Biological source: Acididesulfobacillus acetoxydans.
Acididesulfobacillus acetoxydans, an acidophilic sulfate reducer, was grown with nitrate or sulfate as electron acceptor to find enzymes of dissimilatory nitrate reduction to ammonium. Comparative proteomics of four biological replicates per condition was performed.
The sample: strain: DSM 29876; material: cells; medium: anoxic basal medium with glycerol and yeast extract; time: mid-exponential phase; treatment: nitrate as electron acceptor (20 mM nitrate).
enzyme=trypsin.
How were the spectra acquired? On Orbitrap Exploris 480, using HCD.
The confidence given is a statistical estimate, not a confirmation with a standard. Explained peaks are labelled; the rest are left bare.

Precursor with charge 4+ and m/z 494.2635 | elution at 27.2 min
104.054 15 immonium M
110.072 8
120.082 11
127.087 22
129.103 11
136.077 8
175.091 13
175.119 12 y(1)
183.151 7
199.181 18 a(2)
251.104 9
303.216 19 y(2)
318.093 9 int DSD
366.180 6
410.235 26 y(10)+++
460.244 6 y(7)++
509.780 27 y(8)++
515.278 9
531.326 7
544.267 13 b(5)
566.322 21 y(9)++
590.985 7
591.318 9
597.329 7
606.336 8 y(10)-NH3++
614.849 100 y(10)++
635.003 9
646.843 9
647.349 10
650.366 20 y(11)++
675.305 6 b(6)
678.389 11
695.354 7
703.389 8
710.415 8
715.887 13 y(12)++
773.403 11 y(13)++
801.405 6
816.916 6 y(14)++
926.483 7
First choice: LLDSDMAPLVAREMEKR [99%]
Mods: none
Theoretical neutral mass: 1973.0074 Da
Error: +8.8 ppm
Backbone bonds with an ion: 10 of 16
Protein: Coenzyme A disulfide reductase (DEACI_2851, A0A8S0W420)
Residues: 195-211
Organism: Acididesulfobacillus acetoxydans
Measured neutral mass: 1973.025 Da
Residues the ladder does not order: L1-D3, A11-E15